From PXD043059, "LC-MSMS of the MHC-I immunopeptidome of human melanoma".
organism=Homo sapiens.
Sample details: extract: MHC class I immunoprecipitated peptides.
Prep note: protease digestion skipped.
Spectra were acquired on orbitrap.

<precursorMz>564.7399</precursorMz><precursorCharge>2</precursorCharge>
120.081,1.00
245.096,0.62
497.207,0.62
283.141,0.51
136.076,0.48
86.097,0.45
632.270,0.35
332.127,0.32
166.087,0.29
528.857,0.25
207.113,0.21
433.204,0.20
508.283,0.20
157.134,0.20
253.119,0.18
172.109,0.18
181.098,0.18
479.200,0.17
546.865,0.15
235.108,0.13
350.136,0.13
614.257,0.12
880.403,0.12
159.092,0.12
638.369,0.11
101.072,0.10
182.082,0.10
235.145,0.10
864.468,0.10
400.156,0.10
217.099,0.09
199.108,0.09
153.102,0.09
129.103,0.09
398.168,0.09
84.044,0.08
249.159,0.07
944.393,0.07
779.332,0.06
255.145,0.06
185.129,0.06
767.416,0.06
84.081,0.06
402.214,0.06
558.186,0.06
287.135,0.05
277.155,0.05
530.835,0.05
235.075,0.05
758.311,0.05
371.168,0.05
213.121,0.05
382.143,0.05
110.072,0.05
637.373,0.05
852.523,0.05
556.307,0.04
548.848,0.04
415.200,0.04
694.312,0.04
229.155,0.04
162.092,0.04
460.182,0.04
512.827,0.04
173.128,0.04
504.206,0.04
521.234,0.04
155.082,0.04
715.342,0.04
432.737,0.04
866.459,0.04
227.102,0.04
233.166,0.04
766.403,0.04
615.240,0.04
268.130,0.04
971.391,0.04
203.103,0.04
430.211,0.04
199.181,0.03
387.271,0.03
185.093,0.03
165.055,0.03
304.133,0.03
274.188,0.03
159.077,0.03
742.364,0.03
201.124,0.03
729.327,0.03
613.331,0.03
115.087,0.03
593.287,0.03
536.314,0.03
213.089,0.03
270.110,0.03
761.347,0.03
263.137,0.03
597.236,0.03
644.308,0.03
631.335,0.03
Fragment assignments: 84.04 imm. Q-NH3 | 101.07 imm. Q | 120.08 imm. F | 166.09 y1 | 207.11 a2 | 217.10 b2-H2O | 235.11 b2 | 253.12 y2 | 270.11 int. DPG | 283.14 int. PGQ | 332.13 b3-H2O | 350.14 b3 | 382.14 y3-H2O | 398.17 int. DPGQ | 400.16 y3 | 479.20 y4-H2O | 497.21 y4 | 504.21 b5 | 614.26 b6-H2O | 615.24 b6-NH3 | 632.27 b6 | 715.34 y7-CH4SO | 729.33 b7 | 779.33 y7
Proposed peptide: FSDPGQPM[Oxidation]SF
Confidence in the match: 99%
Lower-ranked matches: none
Modifications: oxidation on M8
Formula: C50H69N11O17S
Monoisotopic mass: 1127.4594 Da
Mass error: +5.2 ppm
Intensity explained: 44%
Bonds covered: 7 of 9
Source protein: Nucleosome assembly protein 1-like 4 (NAP1L4, Q99733)
Protein positions: 195-204
Taxon: Homo sapiens
Neutral mass: 1127.465 Da